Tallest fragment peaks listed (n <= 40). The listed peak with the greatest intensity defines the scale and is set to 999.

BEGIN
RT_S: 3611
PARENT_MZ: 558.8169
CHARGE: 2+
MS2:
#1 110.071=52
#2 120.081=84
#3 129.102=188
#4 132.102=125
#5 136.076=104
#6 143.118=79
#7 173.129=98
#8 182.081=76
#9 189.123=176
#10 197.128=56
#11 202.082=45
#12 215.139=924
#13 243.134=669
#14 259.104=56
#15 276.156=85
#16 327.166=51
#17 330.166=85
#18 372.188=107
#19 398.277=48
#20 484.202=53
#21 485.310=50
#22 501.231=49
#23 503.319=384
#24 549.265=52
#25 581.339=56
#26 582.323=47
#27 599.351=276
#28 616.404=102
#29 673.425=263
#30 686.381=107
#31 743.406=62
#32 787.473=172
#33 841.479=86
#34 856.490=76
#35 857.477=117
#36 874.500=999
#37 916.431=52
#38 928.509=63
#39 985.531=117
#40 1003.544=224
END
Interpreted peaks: 132.102 (y1); 189.123 (y2); 276.156 (y3); 503.319 (y5); 616.404 (y6); 673.425 (y7); 787.473 (y8); 874.500 (y9); 1003.544 (y10); 243.134 (b2); 330.166 (b3); 501.231 (b5); 841.479 (b8); 928.509 (b9); 985.531 (b10); 485.310 (y5-H2O); 856.490 (y9-H2O); 857.477 (y9-NH3); 484.202 (b5-NH3); 215.139 (a2); 202.082 (internal SN); 259.104 (internal SNG); 372.188 (internal SNGI); 398.277 (internal GIKV)
Likeliest peptide: LESNGIKVSGL, probability 99%
PTMs: none | Calculated mass: 1115.6186 Da | Intensity explained: 78% | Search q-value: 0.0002 | Observed mass: 1115.619 Da

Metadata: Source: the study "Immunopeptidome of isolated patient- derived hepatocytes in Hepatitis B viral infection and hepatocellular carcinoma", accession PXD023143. Taxon: Homo sapiens. Sample details: extract: HLA-I bound peptides (immunoprecipitation). Take into account that no protease digestion was applied to these peptides. Run on Orbitrap Fusion Lumos, fragmented with HCD.